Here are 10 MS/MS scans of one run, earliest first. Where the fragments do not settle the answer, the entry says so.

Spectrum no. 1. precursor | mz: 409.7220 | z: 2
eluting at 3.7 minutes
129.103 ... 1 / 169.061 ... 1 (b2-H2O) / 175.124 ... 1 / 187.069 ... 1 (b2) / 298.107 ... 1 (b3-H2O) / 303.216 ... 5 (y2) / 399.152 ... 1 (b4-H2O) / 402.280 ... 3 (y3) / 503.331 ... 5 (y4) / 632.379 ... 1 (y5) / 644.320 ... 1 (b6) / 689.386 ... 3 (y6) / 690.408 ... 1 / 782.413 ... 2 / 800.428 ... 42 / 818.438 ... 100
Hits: {"EGETVKR": "very likely"}
Formula: C33H59N11O13; Monoisotopic mass: 817.4294 Da; Precursor mass error: +0.1 ppm; Bonds covered: 6 of 6

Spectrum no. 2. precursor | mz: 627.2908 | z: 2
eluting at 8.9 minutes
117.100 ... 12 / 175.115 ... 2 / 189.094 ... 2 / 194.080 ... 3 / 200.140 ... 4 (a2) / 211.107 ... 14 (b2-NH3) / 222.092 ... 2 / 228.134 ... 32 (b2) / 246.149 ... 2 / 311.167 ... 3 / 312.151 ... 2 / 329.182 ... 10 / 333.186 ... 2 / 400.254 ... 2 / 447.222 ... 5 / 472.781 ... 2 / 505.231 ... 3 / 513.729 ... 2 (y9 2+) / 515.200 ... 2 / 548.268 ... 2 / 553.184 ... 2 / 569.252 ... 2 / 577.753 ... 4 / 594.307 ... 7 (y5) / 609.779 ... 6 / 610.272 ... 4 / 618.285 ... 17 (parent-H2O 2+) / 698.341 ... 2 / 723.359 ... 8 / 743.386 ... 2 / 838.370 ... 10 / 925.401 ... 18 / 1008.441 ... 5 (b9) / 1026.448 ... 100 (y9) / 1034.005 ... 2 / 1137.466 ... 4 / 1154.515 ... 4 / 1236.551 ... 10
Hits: {"LNSSEESFNAR": "likely"}

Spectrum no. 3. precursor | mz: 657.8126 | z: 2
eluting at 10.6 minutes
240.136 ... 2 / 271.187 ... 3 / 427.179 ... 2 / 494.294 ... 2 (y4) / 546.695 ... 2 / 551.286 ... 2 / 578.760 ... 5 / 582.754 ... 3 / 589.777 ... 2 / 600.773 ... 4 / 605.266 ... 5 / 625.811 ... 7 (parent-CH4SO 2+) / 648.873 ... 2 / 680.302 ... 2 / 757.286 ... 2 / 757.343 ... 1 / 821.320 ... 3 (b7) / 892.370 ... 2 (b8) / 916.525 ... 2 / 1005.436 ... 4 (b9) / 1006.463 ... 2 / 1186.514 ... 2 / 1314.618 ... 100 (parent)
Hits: {"RMEM[Oxidation]AADALYK": "toss-up", "RM[Oxidation]EMAADALYK": "long shot"}
The peaks do not settle the modification site.

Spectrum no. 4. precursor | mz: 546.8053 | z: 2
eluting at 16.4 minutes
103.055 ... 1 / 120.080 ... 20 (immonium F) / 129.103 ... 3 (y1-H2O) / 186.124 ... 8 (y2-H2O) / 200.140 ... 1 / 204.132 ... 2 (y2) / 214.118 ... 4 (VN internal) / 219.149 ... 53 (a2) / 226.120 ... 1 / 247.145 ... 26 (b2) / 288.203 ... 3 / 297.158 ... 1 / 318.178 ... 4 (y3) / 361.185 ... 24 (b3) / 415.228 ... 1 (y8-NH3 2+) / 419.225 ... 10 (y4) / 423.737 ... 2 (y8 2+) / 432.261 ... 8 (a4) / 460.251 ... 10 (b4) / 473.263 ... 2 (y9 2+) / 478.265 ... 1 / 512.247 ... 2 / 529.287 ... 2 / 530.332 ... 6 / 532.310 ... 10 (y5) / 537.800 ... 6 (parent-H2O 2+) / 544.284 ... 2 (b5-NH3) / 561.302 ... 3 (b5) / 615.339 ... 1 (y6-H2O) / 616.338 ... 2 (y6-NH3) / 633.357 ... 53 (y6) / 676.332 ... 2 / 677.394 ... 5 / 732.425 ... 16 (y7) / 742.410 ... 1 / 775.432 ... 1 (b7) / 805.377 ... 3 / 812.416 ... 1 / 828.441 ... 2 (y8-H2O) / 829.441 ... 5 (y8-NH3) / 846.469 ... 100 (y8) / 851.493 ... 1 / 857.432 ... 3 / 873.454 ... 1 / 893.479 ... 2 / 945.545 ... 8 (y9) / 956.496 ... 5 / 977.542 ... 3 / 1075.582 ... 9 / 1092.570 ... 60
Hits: {"FVNVTLTNGK": "near certain"}
Formula: C49H81N13O15; Monoisotopic mass: 1091.5975 Da; Precursor mass error: -1.3 ppm; Bonds covered: 8 of 9

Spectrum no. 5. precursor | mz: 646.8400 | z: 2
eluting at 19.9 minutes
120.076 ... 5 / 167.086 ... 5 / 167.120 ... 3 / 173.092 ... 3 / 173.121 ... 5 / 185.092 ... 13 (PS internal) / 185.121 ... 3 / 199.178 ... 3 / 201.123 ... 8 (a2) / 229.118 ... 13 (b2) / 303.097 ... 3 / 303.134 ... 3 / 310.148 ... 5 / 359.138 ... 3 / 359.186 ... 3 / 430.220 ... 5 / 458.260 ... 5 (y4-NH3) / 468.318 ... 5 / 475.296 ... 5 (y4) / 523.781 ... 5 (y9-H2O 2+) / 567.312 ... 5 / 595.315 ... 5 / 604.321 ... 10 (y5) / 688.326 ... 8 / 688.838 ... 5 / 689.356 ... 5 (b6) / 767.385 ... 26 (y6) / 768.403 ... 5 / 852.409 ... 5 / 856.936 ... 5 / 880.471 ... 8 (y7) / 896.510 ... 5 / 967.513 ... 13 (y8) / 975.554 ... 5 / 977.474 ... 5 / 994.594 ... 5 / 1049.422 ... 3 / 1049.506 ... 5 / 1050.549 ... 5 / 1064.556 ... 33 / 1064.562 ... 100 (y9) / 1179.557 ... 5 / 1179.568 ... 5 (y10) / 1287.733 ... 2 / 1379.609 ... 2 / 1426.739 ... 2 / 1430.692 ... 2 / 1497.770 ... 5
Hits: {"LDPSIYESIQK": "near certain"}
Formula: C58H93N13O20; Monoisotopic mass: 1291.6660 Da; Precursor mass error: -0.4 ppm; Bonds covered: 7 of 10

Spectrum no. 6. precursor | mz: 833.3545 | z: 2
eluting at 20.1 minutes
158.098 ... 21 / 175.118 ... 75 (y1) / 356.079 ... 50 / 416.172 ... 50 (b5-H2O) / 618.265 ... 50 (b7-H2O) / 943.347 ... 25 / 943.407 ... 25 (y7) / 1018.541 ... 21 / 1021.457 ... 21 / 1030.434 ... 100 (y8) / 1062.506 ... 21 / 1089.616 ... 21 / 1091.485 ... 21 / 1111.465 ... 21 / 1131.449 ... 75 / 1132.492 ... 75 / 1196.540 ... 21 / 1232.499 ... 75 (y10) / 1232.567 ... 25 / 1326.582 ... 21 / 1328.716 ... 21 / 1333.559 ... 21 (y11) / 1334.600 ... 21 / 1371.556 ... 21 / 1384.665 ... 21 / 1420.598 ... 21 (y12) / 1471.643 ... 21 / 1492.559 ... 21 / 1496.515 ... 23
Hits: {"TGSSTTTSC[Carbamidomethyl]MLGC[Carbamidomethyl]FR": "very likely"}
Formula: C65H108N20O25S3; Monoisotopic mass: 1664.6957 Da; Precursor mass error: -0.7 ppm; Bonds covered: 6 of 14

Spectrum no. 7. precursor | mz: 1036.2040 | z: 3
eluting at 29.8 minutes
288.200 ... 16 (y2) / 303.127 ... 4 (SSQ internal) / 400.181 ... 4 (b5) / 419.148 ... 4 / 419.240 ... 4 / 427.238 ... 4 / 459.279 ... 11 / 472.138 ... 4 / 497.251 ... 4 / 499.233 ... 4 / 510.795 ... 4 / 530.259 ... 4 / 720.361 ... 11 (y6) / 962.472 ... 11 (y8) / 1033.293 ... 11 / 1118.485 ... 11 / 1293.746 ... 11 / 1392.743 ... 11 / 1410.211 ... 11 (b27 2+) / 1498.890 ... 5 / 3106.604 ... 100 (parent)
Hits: {"DGGAVVPLRVDTIVISSQHAEEISTEDLR": "toss-up"}

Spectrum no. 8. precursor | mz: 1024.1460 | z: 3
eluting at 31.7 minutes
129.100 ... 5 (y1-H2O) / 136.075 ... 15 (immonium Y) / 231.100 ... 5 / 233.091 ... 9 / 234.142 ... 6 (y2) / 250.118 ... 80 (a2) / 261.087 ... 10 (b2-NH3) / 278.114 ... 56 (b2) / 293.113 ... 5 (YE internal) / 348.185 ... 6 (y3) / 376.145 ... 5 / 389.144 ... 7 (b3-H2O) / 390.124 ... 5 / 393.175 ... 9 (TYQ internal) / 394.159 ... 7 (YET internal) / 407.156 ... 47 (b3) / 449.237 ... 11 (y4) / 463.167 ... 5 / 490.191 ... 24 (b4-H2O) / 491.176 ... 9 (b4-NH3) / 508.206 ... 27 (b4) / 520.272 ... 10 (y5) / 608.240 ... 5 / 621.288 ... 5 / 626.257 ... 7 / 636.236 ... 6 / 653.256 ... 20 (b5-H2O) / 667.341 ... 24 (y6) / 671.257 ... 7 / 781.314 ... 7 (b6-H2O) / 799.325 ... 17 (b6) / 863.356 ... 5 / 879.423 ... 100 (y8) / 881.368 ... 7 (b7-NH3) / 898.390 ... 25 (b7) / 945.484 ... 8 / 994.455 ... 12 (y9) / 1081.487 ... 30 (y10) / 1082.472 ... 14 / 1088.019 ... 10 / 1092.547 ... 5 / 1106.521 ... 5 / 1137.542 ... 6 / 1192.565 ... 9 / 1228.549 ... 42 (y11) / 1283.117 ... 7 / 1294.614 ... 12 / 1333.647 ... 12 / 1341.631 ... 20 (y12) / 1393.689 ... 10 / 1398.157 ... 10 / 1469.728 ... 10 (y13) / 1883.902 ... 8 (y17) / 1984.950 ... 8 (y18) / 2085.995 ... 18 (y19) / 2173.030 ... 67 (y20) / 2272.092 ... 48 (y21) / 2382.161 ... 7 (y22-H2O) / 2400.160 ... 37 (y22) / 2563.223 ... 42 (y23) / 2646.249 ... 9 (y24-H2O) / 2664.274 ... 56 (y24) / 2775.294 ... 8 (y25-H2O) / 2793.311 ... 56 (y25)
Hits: {"NYETYQVSTTGEIDKLFSDPDFATNSK": "near certain"}
Formula: C135H200N32O50; Monoisotopic mass: 3069.4091 Da; Precursor mass error: +2.3 ppm; Bonds covered: 20 of 26

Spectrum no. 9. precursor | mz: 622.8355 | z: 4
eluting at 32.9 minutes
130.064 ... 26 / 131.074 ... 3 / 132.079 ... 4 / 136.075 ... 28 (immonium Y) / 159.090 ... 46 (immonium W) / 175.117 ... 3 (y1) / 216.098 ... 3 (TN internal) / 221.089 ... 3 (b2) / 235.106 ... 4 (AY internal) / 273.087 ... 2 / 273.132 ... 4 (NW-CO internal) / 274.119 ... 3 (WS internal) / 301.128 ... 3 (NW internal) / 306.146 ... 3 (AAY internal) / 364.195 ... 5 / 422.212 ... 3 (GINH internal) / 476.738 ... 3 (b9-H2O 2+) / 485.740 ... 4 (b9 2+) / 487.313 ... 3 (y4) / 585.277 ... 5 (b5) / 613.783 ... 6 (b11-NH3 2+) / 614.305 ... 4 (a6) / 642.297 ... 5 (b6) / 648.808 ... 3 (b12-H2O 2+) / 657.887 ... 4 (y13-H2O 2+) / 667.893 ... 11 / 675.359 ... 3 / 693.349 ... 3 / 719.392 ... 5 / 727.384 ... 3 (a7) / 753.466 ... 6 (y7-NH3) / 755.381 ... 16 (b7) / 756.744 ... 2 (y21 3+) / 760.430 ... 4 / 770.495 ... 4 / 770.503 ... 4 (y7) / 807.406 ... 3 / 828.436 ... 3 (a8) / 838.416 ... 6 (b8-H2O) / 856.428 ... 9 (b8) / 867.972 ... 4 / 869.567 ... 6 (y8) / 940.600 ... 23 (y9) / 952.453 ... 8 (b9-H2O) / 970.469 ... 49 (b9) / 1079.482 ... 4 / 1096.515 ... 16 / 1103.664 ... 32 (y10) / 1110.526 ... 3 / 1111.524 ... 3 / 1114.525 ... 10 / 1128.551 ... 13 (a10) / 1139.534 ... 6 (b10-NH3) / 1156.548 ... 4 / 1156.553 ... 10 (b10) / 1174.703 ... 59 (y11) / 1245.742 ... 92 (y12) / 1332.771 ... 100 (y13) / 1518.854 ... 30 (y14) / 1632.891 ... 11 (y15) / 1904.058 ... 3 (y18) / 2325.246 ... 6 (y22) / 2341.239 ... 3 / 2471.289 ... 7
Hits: {"YGINHGLTNWSAAYAVGLLVGRR": "near certain"}
Formula: C113H174N34O30; Monoisotopic mass: 2487.3135 Da; Precursor mass error: -0.2 ppm; Bonds covered: 16 of 22

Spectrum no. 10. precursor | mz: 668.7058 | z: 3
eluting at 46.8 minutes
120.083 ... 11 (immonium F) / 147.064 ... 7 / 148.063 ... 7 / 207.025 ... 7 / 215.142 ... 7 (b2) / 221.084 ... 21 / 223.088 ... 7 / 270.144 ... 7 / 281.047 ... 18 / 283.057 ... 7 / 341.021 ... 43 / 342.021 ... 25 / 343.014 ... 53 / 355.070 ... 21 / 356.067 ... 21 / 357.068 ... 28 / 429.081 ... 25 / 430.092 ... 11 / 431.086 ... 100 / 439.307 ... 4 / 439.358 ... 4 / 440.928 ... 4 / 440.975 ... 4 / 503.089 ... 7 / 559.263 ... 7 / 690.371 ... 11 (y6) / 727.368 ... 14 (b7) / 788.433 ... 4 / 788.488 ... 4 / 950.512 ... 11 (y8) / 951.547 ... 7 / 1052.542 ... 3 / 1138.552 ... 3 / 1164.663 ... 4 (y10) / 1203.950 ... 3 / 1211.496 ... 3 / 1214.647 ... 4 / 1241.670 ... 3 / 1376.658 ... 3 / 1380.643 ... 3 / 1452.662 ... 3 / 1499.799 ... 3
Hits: {"TINQAQAILTFLDVISEK": "very likely", "TINQAQAILTFIDVISEK": "long shot"}
The sequence fits with Ile and with Leu.
Formula: C90H150N22O29; Monoisotopic mass: 2003.0939 Da; Precursor mass error: +0.8 ppm; Bonds covered: 5 of 17

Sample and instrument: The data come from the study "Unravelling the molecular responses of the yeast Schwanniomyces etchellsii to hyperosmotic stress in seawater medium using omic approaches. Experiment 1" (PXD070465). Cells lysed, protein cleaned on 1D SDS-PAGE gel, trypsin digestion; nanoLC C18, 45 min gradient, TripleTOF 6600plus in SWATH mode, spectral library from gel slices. Recorded for this sample: organism: Schwanniomyces etchellsii; strain: CECT 11406; material: yeast cells. Peptides were generated by digestion with trypsin. The mass spectrometer was TripleTOF 6600+.